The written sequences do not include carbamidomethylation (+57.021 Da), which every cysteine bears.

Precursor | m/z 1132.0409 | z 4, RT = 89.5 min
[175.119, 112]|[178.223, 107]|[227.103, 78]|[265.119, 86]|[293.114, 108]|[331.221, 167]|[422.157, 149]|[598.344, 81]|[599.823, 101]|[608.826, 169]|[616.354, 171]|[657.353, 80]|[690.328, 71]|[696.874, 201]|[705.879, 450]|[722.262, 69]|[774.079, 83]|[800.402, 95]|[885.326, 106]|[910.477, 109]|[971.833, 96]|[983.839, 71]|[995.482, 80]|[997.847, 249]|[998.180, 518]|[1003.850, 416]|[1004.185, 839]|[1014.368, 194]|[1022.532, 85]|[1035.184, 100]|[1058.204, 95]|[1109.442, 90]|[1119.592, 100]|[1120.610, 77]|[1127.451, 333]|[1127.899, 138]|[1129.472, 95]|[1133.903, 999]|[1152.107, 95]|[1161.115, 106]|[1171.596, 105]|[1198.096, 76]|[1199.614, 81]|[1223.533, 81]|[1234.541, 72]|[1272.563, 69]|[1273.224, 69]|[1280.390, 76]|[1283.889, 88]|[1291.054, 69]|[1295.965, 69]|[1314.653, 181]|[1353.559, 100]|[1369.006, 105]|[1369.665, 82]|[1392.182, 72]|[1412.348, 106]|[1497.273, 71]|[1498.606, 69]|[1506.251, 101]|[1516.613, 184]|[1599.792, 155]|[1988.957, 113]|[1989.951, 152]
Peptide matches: {"YEEYGGGEELPEYPPQGFYPAPERPYVPPPPPPPDGLDRR": "90%"}
Elemental formula: C210H294N50O63
Calculated monoisotopic mass: 4524.1339 Da
Mass error: +0.1 ppm
Explained intensity: 50%
Taxon: Homo sapiens
Precursor neutral mass: 4524.134 Da
Peak assignments: y1 = 175.12, int(PE) = 227.10, a2 = 265.12, b2 = 293.11, y2 = 331.22, b3 = 422.16, y5-H2O = 598.34, y11-H2O++ = 599.82, y11++ = 608.83, y5 = 616.35, y12++ = 657.35, int(PPQGFY) = 690.33, y13-H2O++ = 696.87, y13++ = 705.88, y21+++ = 774.08, b8 = 885.33, y27+++ = 1003.85, y27+++ iso1 = 1004.19, b9 = 1014.37, y9 = 1022.53, y28+++ = 1058.20, b10-H2O = 1109.44, y10 = 1119.59, b10 = 1127.45, y21-NH3++ = 1152.11, y11-NH3 = 1199.61, b12 = 1353.56, b13-H2O = 1498.61, b13 = 1516.61

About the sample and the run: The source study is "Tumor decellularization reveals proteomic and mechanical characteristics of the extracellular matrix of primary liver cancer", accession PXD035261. The sample comes from Homo sapiens. Protease used: trypsin. Instrument used: Orbitrap Fusion Lumos. Fragmentation used: HCD.